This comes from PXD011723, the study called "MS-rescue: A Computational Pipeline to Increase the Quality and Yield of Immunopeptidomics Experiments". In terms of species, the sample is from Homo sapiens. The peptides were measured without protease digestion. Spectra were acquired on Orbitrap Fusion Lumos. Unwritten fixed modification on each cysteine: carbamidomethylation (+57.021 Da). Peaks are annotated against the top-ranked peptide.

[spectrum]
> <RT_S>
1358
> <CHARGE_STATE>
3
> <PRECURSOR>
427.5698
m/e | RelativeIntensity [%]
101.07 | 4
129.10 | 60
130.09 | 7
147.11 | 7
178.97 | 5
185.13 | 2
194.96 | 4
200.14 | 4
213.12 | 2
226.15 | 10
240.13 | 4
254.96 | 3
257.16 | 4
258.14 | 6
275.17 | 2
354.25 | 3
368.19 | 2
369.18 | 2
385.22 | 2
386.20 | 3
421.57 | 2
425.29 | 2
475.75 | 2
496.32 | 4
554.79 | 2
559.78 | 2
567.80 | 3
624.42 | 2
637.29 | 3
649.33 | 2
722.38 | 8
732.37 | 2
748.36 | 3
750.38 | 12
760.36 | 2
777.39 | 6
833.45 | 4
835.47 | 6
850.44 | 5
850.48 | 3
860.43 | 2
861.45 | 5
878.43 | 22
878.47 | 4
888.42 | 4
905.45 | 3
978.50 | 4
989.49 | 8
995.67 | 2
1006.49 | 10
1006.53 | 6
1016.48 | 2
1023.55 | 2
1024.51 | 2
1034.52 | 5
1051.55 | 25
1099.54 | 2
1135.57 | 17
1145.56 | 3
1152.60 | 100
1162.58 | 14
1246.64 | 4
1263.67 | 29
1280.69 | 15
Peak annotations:
147.11	y1
275.17	y2
835.47	y6
475.75	y7(2+)
1051.55	y8
1152.60	y9
878.47	b7
1006.53	b8
567.80	b9(2+)
129.10	y1-H2O
130.09	y1-NH3
257.16	y2-H2O
258.14	y2-NH3
385.22	y3-H2O
386.20	y3-NH3
1034.52	y8-NH3
1135.57	y9-NH3
213.12	b2-NH3
748.36	b6-NH3
861.45	b7-NH3
850.48	a7
421.57	precursor-H2O(3+)
1280.69	precursor
101.07	imm Q
Interpretation: KTTDRYIQQK (almost certain)
Modified residues: none
Molecular formula: C55H93N17O18
Calculated mass: 1279.6884 Da
Explained intensity: 58%
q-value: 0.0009
Organism: Homo sapiens
Observed mass: 1279.688 Da